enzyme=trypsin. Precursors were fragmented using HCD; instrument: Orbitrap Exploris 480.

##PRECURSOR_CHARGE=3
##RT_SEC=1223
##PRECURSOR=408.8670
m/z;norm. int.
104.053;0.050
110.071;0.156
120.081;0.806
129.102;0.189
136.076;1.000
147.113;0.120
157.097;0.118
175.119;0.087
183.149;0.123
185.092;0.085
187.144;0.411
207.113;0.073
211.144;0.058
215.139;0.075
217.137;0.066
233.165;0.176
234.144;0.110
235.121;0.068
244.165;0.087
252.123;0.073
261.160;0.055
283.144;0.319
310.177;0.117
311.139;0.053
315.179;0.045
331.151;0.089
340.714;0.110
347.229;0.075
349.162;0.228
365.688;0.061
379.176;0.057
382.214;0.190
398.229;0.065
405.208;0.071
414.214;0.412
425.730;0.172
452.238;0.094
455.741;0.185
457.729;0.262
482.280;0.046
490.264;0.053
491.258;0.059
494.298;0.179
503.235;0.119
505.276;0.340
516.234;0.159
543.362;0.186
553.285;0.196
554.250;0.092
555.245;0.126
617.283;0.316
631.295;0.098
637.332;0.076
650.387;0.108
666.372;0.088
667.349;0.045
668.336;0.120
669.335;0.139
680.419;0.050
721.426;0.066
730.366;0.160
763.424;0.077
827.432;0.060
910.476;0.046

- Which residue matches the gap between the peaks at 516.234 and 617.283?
  They sit 101.049 apart, and that matches threonine (T) (residue mass 101.048).

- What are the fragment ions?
  104.053 [immonium M] | 110.071 [immonium H] | 120.081 [immonium F] | 136.076 [immonium Y] | 157.097 [internal SP-28] | 175.119 [y1] | 183.149 [internal PL-28] | 185.092 [internal SP] | 187.144 [internal LT-28] | 211.144 [internal PL] | 215.139 [internal LT] | 283.144 [a2] | 311.139 [b2] | 315.179 [y3-64] | 365.688 [y6^2+] | 379.176 [y3] | 382.214 [y7-64^2+] | 405.208 [y7-18^2+] | 414.214 [y7^2+] | 425.730 [y8-64^2+] | 452.238 [y4-64] | 457.729 [y8^2+] | 516.234 [y4] | 553.285 [y5-64] | 617.283 [y5] | 666.372 [y6-64] | 730.366 [y6] | 763.424 [y7-64]

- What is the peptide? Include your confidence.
  YFSPLTHM(ox)GR
Confidence in the match: 99%

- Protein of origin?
  Linalool 8-monooxygenase (Celly_2485, F0RI21, Cellulophaga lytica), residues 263 to 272.